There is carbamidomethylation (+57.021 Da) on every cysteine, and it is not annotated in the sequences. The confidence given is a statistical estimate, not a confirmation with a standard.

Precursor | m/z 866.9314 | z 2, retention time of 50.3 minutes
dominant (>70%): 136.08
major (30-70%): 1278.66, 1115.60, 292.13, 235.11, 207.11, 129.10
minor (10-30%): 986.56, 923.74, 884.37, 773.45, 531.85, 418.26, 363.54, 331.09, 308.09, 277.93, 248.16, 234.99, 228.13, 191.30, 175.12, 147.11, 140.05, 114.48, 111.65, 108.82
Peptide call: AYGYYENVQNLGITK
Reliability: very strong
Modified residues: none | Elemental formula: C79H117N19O25 | Calculated monoisotopic mass: 1731.8468 Da | Precursor error: +0.8 ppm | Share of listed intensity explained: 66% | Bond coverage: 9 of 14 | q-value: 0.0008 | Neutral mass: 1731.848 Da
Peak labels: 136.08 = Y immonium | 1278.66 = y(11) | 292.13 = b(3) | 207.11 = a(2) | 1115.60 = y(10) | 235.11 = b(2) | 129.10 = y(1)-H2O | 147.11 = y(1) | 986.56 = y(9) | 248.16 = y(2) | 418.26 = y(4) | 773.45 = y(7) | 228.13 = internal VQ

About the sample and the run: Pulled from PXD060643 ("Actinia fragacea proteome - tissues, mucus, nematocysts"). Species sampled: Actinia fragacea. For digestion, trypsin was used. Instrument | Q Exactive HF.